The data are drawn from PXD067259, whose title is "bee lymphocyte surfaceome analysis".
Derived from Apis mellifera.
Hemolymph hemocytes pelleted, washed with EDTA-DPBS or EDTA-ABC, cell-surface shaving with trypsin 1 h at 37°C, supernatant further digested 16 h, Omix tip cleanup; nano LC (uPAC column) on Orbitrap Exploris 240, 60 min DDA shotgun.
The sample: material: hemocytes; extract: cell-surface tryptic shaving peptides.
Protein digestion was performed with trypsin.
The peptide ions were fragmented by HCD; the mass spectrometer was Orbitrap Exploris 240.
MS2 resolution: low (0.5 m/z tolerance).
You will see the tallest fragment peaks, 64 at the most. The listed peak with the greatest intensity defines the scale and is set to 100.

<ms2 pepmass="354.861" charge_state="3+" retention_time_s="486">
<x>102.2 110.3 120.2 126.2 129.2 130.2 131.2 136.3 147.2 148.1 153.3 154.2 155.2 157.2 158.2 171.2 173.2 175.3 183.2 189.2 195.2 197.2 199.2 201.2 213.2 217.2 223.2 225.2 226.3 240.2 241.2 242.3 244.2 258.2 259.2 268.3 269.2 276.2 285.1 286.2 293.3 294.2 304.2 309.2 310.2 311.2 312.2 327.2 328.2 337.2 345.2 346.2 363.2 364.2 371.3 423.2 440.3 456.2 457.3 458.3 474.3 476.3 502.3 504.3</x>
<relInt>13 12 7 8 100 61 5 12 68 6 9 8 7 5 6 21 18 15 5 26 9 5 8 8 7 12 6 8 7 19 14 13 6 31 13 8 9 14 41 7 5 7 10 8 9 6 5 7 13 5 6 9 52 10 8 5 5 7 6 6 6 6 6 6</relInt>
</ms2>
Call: EESKSELIK
Est. probability: 90%
Modifications: none
Elemental formula: C45H79N11O18
Theoretical neutral mass: 1061.5605 Da
Share of listed intensity explained: 22%
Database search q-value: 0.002
From protein: Uncharacterized protein LOC551356 isoform X1 (LOC551356, A0A7M7MXR6)
Precursor neutral mass: 1061.561 Da
Cleavage: one end was not made by the enzyme
Assignments:
ion	m/z
y1-H2O	129.2
y1	147.2
b3	346.2
b4	474.3
y4	502.3